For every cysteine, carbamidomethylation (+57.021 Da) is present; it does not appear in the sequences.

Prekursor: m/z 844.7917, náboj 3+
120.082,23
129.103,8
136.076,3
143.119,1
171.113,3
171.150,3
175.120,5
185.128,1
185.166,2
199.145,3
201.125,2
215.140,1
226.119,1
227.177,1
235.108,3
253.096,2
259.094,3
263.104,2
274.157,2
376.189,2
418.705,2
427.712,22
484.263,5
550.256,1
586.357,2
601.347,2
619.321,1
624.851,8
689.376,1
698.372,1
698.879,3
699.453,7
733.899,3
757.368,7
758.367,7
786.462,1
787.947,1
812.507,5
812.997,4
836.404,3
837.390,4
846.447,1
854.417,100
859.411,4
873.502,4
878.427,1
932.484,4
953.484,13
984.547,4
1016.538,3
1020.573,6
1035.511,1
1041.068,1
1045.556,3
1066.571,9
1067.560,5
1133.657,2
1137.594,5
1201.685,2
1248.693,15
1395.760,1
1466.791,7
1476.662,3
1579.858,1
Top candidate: KLTGSVISSFLDFALVPGSEAHTR (99%)
Modifications: none; Chemical formula: C114H182N30O35; Theoretical neutral mass: 2531.3384 Da; Precursor mass error: +5.9 ppm; Order not shown by the fragments: K1-V6, G18-E20, A21-T23
Labelled peaks:
  120.082 imm(F)
  175.120 y1
  185.128 int. AL
  201.125 int. IS
  215.140 int. LT
  235.108 int. SF
  263.104 int. DF
  376.189 int. FLD
  418.705 y8-H2O^2
  427.712 y8^2
  484.263 y4
  586.357 b6
  624.851 b12^2
  689.376 b13-H2O^2
  698.372 b13^2
  699.453 b7
  733.899 b14^2
  757.368 y7
  786.462 b8
  836.404 y8-H2O
  837.390 y8-NH3
  854.417 y8
  873.502 b9
  953.484 y9
  1016.538 b20-NH3^2
  1020.573 b10
  1066.571 y10
  1133.657 b11
  1137.594 y11
  1248.693 b12
  1395.760 b13
  1466.791 b14
  1579.858 b15

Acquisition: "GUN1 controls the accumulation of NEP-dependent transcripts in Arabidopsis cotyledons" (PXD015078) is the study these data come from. Organism: Arabidopsis thaliana. Sample conditions: strain: Col-0; genotype: wild type; material: seedlings (cotyledons); treatment: lincomycin; time: 6 days after sowing; extract: soluble protein fraction. The protease used was trypsin. Instrument of acquisition: Q Exactive.